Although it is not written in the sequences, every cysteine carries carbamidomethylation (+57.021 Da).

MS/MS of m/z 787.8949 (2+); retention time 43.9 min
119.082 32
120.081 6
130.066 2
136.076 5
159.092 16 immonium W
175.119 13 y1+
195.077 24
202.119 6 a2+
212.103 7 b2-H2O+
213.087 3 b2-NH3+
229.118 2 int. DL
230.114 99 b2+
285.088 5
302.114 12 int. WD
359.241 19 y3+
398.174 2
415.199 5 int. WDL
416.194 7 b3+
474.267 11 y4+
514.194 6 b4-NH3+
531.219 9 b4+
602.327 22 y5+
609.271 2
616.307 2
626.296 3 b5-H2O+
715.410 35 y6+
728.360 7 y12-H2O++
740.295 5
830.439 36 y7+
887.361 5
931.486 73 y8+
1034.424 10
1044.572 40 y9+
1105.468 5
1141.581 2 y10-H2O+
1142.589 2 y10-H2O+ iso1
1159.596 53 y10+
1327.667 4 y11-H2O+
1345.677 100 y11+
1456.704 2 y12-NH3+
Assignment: TQWDLTN(deam)IQDAIR (near certain, 99%)
Modifications: deamidation on N7 | Elemental formula: C68H107N19O24 | Calculated mass: 1573.7736 Da | Matched intensity: 85% | Protein match: Pseudouridylate synthase TRUB2, mitochondrial (TRUB2, O95900) | Taxon: Homo sapiens | Residues the ladder does not order: T1-Q2, A11-I12

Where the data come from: The specimen is from Homo sapiens. The digest was prepared with trypsin. The method of fragmentation was HCD.